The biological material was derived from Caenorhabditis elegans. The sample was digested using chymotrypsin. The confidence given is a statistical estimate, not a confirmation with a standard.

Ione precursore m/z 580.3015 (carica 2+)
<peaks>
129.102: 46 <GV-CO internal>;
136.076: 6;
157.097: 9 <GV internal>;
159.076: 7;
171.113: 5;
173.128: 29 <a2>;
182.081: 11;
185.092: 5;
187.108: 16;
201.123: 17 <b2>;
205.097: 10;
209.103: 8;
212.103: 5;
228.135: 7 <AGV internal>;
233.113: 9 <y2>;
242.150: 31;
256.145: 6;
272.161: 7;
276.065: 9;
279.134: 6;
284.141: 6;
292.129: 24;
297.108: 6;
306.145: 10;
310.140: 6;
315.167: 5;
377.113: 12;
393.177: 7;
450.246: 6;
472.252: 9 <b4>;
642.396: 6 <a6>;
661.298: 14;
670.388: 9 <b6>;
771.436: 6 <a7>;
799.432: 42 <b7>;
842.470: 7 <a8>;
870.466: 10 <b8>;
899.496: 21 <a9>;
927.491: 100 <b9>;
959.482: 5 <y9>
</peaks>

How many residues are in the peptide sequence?
11 residues.

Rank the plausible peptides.
TVDRVVEAGVD
Estimated confidence: near certain

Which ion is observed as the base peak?
Ion b9 is the peak at m/z 927.491: the first 9 residues (TVDRVVEAG), charge 1+.

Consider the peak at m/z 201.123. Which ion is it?
For m/z 201.123, the assignment is b2: the first 2 residues (TV), charge 1+.

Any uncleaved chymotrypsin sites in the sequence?
Count: 0.